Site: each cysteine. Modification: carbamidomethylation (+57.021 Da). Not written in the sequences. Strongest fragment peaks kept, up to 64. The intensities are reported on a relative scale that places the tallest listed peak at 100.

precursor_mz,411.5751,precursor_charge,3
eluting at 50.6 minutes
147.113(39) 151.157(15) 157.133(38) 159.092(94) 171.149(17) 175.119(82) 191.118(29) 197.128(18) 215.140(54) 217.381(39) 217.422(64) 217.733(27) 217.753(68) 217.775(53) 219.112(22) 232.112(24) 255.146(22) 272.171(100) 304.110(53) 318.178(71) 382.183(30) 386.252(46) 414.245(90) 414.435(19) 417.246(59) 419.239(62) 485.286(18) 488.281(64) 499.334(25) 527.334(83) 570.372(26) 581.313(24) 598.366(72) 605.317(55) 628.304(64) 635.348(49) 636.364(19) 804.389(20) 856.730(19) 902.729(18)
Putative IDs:
#1 RSGILAFAVGNK (confidence 0.99)
Modified residues: none
Precursor mass error: -0.2 ppm
Matched intensity: 35%
Backbone bonds with an ion: 7 of 11
Species: Bos taurus
Assigned peaks: 147.113 (y1); 318.178 (y3); 417.246 (y4); 488.281 (y5); 635.348 (y6); 414.245 (b4); 527.334 (b5); 598.366 (b6); 386.252 (a4); 499.334 (a5); 570.372 (a6)

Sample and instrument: Source species: Bos taurus. Experimental condition: material: anterior pituitary; treatment: high plane of nutrition; time: 21 weeks of age. Digest: trypsin. Fragmentation: HCD; instrument: Q Exactive HF.